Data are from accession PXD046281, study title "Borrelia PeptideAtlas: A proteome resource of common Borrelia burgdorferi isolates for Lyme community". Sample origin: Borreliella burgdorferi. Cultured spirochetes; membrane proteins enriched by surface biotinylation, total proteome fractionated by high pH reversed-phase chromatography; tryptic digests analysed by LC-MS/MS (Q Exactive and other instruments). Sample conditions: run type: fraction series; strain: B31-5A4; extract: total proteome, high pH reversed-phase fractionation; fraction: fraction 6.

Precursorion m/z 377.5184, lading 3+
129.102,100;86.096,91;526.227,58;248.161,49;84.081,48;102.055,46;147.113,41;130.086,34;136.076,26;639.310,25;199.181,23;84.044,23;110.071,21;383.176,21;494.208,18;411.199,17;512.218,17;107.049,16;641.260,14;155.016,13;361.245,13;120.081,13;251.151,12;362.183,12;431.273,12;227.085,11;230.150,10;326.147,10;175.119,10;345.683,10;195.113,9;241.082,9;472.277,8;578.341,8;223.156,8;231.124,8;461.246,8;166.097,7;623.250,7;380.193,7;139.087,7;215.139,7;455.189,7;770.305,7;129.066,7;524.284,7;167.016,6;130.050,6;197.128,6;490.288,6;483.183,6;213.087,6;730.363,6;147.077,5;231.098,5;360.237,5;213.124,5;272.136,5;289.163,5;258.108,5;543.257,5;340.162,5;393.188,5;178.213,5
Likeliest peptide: unassigned